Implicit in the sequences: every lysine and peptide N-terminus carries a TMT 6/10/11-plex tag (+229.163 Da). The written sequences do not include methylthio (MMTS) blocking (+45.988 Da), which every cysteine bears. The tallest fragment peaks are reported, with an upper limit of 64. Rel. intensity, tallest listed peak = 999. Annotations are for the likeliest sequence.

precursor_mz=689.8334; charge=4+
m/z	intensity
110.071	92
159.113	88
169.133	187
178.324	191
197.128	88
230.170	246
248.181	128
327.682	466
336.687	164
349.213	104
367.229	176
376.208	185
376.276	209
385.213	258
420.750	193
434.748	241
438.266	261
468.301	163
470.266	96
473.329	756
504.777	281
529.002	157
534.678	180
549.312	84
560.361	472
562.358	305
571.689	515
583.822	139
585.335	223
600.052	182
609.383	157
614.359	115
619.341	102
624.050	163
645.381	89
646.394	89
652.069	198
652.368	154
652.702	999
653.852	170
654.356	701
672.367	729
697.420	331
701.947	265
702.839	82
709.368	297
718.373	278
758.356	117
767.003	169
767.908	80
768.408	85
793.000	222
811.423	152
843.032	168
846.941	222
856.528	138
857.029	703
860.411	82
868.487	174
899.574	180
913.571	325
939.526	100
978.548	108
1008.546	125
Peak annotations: {"376.276": "y1 +K", "473.329": "y2 +P", "560.361": "y3 +S", "697.420": "y4 +H", "349.213": "y4^2+", "549.312": "y8^2+", "367.229": "b1 +H", "438.266": "b2 +A", "585.335": "b3 +F", "672.367": "b4 +S", "336.687": "b4^2+", "385.213": "b5^2+ +P", "868.487": "b6 +V", "434.748": "b6^2+", "939.526": "b7 +A", "470.266": "b7^2+", "583.822": "y9-98^2+", "619.341": "y10-98^2+", "702.839": "y11-98^2+", "860.411": "y14-98^2+", "654.356": "b4-18", "327.682": "b4-18^2+", "376.208": "b5-18^2+", "1008.546": "b8-18", "504.777": "b8-18^2+", "169.133": "internal-PV-28", "197.128": "internal-PV", "110.071": "immonium H", "230.170": "tag ion"}
Proposed peptide: HAFSPVASVES(+79.97)AS(+79.97)GETLHSPK - weak; or HAFSPVAS(+79.97)VESAS(+79.97)GETLHSPK - weak
Organism: Mus musculus

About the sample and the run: Organism of origin: Mus musculus. Sample details: strain: C57BL/6J; material: quadriceps muscle; extract: TiO2 phosphopeptide enrichment (acetyl-lysine flow-through); sex: male; mixed groups: young, aged, aged + Corylin, pooled reference. Proteolysis: trypsin. The peptides were measured on Orbitrap Fusion Lumos.